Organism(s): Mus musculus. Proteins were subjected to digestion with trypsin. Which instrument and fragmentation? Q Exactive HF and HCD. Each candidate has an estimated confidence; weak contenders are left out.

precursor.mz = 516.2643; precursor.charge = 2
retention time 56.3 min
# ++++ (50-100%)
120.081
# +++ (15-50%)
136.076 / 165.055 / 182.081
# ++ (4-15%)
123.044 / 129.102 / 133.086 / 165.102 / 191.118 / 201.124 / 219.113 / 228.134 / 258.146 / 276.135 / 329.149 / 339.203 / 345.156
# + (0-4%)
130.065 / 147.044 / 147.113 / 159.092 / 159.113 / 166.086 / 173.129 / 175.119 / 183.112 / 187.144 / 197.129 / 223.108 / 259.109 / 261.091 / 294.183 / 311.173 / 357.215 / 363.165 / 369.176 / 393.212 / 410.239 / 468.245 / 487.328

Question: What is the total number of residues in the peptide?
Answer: Its length is 9 residues.

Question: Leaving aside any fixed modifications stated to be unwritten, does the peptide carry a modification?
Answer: Nope.

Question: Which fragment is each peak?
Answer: 182.081 y1 +Y, 329.149 y2 +F, 276.135 b2 +FQ, 363.165 b3 +S, 259.109 b2-NH3, 345.156 b3-H2O, 173.129 internal SL-CO, 183.112 internal SL-H2O, 191.118 internal AF-CO, 201.124 internal SL, 219.113 internal AF, 228.134 internal GVA, 258.146 internal SLG, 357.215 internal SLGV, 120.081 imm F, 136.076 imm Y

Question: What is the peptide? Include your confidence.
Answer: FQSLGVAFY (fairly high)

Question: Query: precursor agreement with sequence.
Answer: Error +1.6 ppm vs. calculated m/z 516.2635.

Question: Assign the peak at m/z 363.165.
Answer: The ion at m/z 363.165 is b3, corresponding to the first 3 residues (FQS), charge 1+.

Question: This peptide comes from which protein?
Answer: Ras-related protein Rab-7a (Rab7a, P51150), residues 70 to 78.

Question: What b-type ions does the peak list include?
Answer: b2 and b3.